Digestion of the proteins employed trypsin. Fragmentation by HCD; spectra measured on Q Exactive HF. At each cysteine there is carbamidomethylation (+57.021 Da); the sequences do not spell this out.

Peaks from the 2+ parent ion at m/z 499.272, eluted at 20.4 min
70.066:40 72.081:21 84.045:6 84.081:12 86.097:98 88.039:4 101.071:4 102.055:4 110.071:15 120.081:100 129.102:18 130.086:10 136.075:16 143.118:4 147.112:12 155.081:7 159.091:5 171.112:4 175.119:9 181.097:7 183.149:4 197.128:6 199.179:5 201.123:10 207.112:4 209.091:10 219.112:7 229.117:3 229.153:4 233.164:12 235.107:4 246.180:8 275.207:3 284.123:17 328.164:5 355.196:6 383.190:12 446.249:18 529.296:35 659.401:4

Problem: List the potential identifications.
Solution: [Gln->pyro-Glu]-QPFLPGEVK
Assignment confidence: 0.95

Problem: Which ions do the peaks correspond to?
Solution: Imm-F = 120.081; Imm-L/I = 86.097; Imm-P = 70.066; y_5 = 529.296; Imm-V = 72.081; y_1-H2O = 129.102; internal PGE = 284.123; internal PGEV = 383.190; Imm-K-NH3 = 84.081; y_1 = 147.112; b_2 = 209.091; internal EV-CO = 201.123; y_1-NH3 = 130.086; y_2 = 246.180; a_2 = 181.097; internal PG = 155.081; a_1 = 84.045; a_3 = 328.164; y_2-NH3 = 229.153; Imm-E = 102.055; Imm-Q = 101.071; internal EV = 229.117

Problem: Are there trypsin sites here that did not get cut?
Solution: There are none.